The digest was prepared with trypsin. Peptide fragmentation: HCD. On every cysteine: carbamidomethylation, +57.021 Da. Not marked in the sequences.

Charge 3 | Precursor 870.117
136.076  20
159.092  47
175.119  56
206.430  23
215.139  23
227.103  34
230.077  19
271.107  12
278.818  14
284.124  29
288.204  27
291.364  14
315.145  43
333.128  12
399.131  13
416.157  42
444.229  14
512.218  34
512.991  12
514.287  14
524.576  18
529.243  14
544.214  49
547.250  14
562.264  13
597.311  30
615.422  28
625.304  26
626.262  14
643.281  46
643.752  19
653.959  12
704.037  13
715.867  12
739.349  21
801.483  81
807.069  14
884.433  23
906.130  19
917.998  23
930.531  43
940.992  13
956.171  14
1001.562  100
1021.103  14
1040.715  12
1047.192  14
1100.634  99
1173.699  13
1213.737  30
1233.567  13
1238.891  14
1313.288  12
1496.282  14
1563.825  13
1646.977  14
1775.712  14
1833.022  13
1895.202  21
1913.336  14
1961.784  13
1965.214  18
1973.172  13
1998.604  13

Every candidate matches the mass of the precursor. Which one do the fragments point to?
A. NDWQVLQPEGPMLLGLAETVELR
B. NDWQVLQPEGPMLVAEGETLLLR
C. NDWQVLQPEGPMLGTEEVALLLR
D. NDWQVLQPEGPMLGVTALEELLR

NDWQVLQPEGPMLVAEGETLLLR, listed as B.

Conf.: almost certain, 99%
Fragment assignments:
175.12 → y1
288.20 → y2
615.42 → y5
801.48 → y7
930.53 → y8
1001.56 → y9
1100.63 → y10
1213.74 → y11
230.08 → b2
416.16 → b3
544.21 → b4
643.28 → b5
884.43 → b7
918.00 → y17-18^2+
399.13 → b3-17
626.26 → b5-17
739.35 → b6-17
215.14 → TL internal
227.10 → PE internal
284.12 → PEG internal
315.15 → WQ internal
512.22 → PEGPM internal
529.24 → DWQV internal
625.30 → PEGPML internal
159.09 → imm W